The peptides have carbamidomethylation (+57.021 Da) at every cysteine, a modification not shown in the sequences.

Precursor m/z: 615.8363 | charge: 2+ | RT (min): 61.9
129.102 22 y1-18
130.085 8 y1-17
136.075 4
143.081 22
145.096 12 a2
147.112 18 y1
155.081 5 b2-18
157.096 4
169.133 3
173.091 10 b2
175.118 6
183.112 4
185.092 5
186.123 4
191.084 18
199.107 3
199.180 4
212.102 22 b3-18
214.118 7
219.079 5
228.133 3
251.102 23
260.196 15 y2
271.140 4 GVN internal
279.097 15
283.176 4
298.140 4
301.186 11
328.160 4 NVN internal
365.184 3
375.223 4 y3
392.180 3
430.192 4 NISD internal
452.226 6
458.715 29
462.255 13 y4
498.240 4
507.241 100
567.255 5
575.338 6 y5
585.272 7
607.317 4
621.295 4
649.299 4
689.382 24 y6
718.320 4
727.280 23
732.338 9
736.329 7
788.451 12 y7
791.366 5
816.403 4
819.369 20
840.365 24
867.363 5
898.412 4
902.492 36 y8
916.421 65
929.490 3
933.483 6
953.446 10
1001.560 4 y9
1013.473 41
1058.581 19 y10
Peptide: ATGVNVNISDLK, confident
Mods: none
Molecular formula: C52H91N15O19
Precursor error: -2.9 ppm
Bonds covered: 10 of 11
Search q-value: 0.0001
Protein: Lysophospholipase D GDPD1 (GDPD1, Q8N9F7)
Neutral mass: 1229.658 Da
Further peaks fit a co-eluting peptide: SMPPSFGYSMK, 2+, precursor 616.28. Ions: 219.079 is b2; 365.184 is y3; 585.272 is y5; 732.338 is y6; 819.369 is y7; 867.363 is b8; 916.421 is y8; 1013.473 is y9

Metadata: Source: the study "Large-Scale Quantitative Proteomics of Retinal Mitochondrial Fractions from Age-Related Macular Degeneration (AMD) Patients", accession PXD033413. Organism: Homo sapiens. Conditions of this sample: material: retinal pigment epithelium, organelle-enriched fraction; clinical group: no AMD (Minnesota Grading System stage 1). Enzymatic digestion was performed using trypsin. The instrument used was Orbitrap Fusion Lumos.